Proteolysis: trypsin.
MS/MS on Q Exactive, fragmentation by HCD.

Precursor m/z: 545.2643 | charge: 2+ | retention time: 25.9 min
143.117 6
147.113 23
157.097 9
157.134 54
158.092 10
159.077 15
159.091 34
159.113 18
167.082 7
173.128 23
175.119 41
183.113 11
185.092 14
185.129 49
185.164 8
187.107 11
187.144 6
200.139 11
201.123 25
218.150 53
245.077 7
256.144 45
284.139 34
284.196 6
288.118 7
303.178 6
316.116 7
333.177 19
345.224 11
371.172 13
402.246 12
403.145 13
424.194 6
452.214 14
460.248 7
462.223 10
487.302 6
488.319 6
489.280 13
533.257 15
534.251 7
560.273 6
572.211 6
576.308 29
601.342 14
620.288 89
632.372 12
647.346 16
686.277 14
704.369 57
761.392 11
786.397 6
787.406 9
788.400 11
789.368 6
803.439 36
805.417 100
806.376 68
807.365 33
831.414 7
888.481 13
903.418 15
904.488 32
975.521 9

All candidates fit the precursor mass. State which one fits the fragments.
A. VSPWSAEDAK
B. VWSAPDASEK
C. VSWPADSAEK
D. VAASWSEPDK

Answer A: VSPWSAEDAK. Count the b and y ions that match: 9 for A, 1 for B, 5 for C and 1 for D.

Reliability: 99%
Peak identities: y1 = 147.113 | immonium W = 159.091 | a2 = 159.113 | b2 = 187.107 | y2-18 = 200.139 | y2-17 = 201.123 | y2 = 218.150 | SAE internal = 288.118 | AED internal = 316.116 | y3 = 333.177 | SPW internal = 371.172 | SAED internal = 403.145 | y8(2+) = 452.214 | y4 = 462.223 | y5 = 533.257 | y6 = 620.288 | PWSAED internal = 686.277 | y8 = 903.418